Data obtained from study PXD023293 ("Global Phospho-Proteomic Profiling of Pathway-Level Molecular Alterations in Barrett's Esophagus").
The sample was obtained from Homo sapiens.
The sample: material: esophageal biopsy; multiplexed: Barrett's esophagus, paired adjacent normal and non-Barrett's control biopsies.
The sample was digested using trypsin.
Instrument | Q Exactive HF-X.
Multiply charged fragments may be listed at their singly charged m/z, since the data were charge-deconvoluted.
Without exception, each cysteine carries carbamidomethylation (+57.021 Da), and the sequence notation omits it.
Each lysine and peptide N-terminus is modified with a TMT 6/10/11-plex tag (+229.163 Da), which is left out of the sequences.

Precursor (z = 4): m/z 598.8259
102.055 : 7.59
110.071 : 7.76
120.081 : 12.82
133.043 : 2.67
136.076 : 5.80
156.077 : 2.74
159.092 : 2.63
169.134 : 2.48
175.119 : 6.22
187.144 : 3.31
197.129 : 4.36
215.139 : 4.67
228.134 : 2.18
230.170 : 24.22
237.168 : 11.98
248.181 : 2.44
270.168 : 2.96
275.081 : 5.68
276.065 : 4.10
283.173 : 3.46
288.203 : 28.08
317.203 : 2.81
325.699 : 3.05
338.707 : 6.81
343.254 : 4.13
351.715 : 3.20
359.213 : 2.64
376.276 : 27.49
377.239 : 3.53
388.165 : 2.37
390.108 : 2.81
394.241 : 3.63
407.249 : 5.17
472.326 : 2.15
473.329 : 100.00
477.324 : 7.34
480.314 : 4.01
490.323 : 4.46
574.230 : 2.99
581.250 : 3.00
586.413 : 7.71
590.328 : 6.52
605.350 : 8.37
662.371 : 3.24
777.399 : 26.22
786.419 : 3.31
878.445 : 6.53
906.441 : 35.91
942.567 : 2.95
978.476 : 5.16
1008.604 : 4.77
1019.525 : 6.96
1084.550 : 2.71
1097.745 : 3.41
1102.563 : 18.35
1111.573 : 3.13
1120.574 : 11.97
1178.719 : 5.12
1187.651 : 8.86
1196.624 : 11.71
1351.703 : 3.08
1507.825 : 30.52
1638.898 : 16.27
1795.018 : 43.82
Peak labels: y2 (473.329), b6 (906.441), y1 (376.276), b5 (777.399), whole tag (230.170), b8-H2O (1102.563), imm. F (120.081), y2 2+ (237.168), b8 (1120.574), b3 (605.350), y3 (586.413), imm. E (102.055), b7 (1019.525), a6 (878.445), internal CN (275.081), internal LT (215.139), b2 (490.323), internal LT-H2O (197.129), internal DC (276.065), b1 (377.239), internal LT-CO (187.144), b4 (662.371), internal DCN (390.108), imm. C(cam) (133.043), internal CNL (388.165), internal NL (228.134)
Best candidate: FLDGDELTLADCNLLPK 0.99
Molecular formula: C101[13C]8H176N22[15N]2O33S
Cleavages seen: 11 of 16
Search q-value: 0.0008
Residues the ladder does not order: L9-L14